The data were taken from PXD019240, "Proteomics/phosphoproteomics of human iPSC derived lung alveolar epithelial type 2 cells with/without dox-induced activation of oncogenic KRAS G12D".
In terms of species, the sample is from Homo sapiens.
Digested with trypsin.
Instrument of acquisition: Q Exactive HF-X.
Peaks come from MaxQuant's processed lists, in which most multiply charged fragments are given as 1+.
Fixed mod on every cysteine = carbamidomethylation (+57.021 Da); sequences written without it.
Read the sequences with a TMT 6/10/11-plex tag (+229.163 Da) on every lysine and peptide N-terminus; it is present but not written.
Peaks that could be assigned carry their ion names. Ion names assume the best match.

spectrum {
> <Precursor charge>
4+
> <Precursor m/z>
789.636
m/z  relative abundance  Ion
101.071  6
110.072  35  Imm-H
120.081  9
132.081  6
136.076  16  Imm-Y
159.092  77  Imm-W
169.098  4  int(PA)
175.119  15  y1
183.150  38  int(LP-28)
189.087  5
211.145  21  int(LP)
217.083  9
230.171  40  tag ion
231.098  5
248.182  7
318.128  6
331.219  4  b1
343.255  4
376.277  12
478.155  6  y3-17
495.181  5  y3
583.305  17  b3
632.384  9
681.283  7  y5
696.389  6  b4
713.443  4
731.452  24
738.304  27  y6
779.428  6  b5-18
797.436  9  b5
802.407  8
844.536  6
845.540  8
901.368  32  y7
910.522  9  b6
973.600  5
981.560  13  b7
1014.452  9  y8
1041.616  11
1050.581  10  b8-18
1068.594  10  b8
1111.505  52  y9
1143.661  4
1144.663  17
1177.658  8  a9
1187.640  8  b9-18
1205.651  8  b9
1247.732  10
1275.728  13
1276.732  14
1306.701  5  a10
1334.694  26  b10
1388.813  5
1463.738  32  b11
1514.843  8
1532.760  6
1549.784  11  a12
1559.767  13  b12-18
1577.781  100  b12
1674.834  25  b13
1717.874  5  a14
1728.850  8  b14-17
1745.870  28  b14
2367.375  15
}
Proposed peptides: {"THDLTLASHEENPAWLPLYGSVCCR": "confident, 99%"}
Modified residues: only the fixed ones; Formula: C135[13C]4H212N37[15N]O42S2; Backbone bonds with an ion: 20 of 24; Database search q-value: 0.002; Neutral mass: 3154.515 Da